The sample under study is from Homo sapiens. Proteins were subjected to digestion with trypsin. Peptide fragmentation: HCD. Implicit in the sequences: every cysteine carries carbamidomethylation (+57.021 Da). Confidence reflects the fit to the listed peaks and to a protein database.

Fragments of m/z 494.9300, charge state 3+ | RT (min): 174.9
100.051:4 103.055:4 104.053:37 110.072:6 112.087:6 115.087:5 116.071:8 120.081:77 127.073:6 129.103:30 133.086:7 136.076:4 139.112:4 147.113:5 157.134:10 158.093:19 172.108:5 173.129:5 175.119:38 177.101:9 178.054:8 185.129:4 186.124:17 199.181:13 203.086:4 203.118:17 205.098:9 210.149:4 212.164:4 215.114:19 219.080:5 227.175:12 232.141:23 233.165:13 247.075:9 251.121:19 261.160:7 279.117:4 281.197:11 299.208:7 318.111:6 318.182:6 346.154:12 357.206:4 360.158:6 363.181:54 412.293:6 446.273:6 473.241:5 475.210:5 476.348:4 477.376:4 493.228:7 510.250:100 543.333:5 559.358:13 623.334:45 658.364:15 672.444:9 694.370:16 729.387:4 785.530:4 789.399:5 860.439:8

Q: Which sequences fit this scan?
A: GKLLMDMALFMGR (confidence 90%)

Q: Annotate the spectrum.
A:
510.250	y4
120.081	imm(F)
363.181	y3
623.334	y5
175.119	y1
104.053	imm(M)
232.141	y2
158.093	y1-NH3
251.121	int FM-CO
215.114	y2-NH3
186.124	b2
694.370	y6
658.364	b6
233.165	int LF-CO
199.181	int LL-CO
346.154	y3-NH3
227.175	int LL
281.197	b3-H2O
157.134	int AL-CO
247.075	int MD
860.439	b8
299.208	b3
261.160	int LF
493.228	y4-NH3
318.111	int DMA
360.158	int LMD
112.087	imm(R-NH3)
412.293	b4
789.399	b7
219.080	int MD-CO
543.333	b5
473.241	int LLMD
279.117	int FM
185.129	int AL
203.086	int MA

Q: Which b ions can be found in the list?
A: b2, b3, b4, b5, b6, b7 and b8.